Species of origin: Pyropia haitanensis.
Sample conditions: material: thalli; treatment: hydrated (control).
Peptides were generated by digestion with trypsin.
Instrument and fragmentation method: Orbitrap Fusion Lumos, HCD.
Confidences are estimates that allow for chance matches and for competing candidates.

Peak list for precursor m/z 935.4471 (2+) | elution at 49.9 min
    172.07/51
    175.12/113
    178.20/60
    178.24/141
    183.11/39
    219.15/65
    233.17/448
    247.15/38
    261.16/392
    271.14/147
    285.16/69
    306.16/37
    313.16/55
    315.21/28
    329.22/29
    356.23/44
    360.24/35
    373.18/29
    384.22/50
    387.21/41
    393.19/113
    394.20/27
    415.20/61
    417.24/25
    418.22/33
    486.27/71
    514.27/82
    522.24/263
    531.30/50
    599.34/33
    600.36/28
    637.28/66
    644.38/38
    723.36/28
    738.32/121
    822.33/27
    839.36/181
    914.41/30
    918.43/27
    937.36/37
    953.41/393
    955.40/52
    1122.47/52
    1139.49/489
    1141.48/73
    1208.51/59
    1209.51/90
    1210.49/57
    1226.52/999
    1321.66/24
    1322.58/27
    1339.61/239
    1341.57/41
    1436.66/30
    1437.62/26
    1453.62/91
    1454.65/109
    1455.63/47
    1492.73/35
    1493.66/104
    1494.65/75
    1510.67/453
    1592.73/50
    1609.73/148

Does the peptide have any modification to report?
Modifications to report: none.

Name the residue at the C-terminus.
R, that is, arginine.

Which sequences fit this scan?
{"LFVGNLSWNTTDESMR": "99%"}

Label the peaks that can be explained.
172.07  GN internal
175.12  y1+
219.15  FV-CO internal
233.17  a2+
247.15  FV internal
261.16  b2+
271.14  VGN internal
285.16  GNL internal
306.16  y2+
360.24  b3+
384.22  VGNL internal
387.21  LSW internal
393.19  y3+
417.24  b4+
514.27  b5-NH3+
522.24  y4+
531.30  b5+
637.28  y5+
644.38  b6+
738.32  y6+
822.33  y7-NH3+
839.36  y7+
953.41  y8+
1122.47  y9-NH3+
1139.49  y9+
1208.51  y10-H2O+
1209.51  y10-NH3+
1226.52  y10+
1322.58  y11-NH3+
1339.61  y11+
1453.62  y12+
1493.66  y13-NH3+
1510.67  y13+
1592.73  y14-NH3+
1609.73  y14+

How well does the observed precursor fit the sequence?
Theoretical m/z 935.4436; mass error +3.7 ppm.

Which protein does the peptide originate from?
Uncharacterized protein (I4F81_000433, A0ACC3BIP5, Pyropia yezoensis), residues 56 to 71.